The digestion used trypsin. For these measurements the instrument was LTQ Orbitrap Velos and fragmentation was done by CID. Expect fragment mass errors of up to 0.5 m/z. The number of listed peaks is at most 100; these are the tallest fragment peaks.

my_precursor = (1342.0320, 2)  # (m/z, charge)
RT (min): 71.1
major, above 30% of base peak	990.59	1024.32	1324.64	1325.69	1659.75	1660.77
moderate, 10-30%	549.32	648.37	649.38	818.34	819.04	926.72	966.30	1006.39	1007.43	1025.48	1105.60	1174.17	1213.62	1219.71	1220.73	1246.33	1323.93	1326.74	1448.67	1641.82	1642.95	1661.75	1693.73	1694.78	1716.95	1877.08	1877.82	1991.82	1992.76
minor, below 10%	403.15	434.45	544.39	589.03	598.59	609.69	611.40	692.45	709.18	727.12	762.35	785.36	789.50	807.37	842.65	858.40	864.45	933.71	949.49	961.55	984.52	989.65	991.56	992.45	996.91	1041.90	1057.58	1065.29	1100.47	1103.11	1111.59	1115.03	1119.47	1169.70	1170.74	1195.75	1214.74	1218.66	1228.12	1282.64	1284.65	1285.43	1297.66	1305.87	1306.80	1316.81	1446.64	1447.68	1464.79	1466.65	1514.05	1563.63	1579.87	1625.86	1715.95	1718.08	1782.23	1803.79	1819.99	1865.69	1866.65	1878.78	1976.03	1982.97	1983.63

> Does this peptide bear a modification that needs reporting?
Yes. Modification(s): carbamidomethylation on C9.

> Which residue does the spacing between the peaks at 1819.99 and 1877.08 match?
The peaks are 57.09 apart, matching glycine (G) with residue mass 57.02.

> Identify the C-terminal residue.
K = lysine.

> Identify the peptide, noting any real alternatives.
DGFQDEDGC(cam)PDLDNDGDGIVDTADK (almost certain)

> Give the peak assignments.
y4 at 434.45, y5 at 549.32, y6 at 648.37, b6 at 692.45, b7-18 at 789.50, b7 at 807.37, y8 at 818.34, b8 at 864.45, y9 at 933.71, y10 at 990.59, y10+i at 991.56, b9-18 at 1006.39, b9 at 1024.32, b9+i at 1025.48, y11 at 1105.60, y12 at 1219.71, y12+i at 1220.73, y24^2 at 1284.65, b13-18 at 1446.64, y16-18 at 1641.82, y16-18+i at 1642.95, y16 at 1659.75, y16+i at 1660.77, b15 at 1693.73, b15+i at 1694.78, y17 at 1819.99, b17 at 1865.69, y18 at 1877.08, y19 at 1991.82, y19+i at 1992.76

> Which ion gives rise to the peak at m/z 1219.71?
m/z 1219.71 corresponds to y12, i.e. the last 12 residues (NDGDGIVDTADK), charge 1+.